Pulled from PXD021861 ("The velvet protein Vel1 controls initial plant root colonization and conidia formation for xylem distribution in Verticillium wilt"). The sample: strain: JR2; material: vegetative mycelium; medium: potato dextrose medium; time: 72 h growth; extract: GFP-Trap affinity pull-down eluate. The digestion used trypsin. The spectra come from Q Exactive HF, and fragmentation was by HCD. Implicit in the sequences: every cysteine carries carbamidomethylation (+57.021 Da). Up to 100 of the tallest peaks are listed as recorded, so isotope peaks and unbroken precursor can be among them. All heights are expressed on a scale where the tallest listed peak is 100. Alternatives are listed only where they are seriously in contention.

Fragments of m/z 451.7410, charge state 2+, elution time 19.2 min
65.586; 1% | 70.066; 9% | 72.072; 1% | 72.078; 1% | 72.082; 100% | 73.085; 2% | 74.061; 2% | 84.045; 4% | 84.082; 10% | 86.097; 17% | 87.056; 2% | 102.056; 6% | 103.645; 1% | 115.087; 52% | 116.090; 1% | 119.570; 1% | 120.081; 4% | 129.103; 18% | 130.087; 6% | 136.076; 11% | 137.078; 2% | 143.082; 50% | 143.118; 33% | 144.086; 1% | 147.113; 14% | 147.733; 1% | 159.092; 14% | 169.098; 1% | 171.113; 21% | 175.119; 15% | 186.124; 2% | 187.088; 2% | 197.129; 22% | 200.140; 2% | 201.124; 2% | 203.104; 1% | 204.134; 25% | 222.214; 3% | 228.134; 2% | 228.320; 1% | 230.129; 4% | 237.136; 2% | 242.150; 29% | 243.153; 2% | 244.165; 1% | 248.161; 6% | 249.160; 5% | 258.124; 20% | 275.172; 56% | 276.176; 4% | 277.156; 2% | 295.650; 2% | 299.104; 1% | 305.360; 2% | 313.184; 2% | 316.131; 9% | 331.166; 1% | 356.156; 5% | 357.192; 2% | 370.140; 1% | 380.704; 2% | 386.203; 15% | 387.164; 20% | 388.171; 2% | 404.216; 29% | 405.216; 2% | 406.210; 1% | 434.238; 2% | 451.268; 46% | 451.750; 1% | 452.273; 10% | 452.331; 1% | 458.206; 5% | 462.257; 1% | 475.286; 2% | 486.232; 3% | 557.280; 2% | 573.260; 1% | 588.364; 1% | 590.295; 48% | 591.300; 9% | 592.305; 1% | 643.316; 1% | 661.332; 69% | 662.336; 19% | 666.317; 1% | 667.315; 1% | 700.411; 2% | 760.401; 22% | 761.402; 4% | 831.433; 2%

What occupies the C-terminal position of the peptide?
It is lysine (K).

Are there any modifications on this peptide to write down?
None to report.

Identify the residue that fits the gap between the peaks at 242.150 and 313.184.
The gap comes to 71.034. The residue that fits is alanine (A), residue mass 71.037.

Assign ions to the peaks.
[(147.113, "y1"), (204.134, "y2"), (275.172, "y3"), (404.216, "y4"), (590.295, "y5"), (295.650, "y5(2+)"), (661.332, "y6"), (331.166, "y6(2+)"), (760.401, "y7"), (380.704, "y7(2+)"), (831.433, "y8"), (143.082, "b2"), (242.150, "b3"), (313.184, "b4"), (129.103, "y1-H2O"), (130.087, "y1-NH3"), (186.124, "y2-H2O"), (386.203, "y4-H2O"), (643.316, "y6-H2O"), (115.087, "a2"), (143.118, "internal AV-CO"), (171.113, "internal AV"), (230.129, "internal AW-CO"), (258.124, "internal AW"), (316.131, "internal WE"), (357.192, "internal VAW"), (387.164, "internal AWE"), (458.206, "internal AWEA"), (72.082, "Imm-V"), (84.045, "Imm-E-H2O"), (84.082, "Imm-K-NH3"), (102.056, "Imm-E"), (159.092, "Imm-W"), (73.085, "Imm-V M+1"), (116.090, "a2 M+1"), (144.086, "b2 M+1"), (243.153, "b3 M+1"), (276.176, "y3 M+1"), (388.171, "internal AWE M+1"), (405.216, "y4 M+1"), (591.300, "y5 M+1"), (592.305, "y5 M+2"), (662.336, "y6 M+1"), (761.402, "y7 M+1")]

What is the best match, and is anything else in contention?
AAVAWEAGK [99%]

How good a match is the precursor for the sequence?
Since the calculated m/z is 451.7402, the error works out to +1.9 ppm.

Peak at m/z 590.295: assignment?
That's y5 at m/z 590.295, in other words the last 5 residues (WEAGK), charge 1+.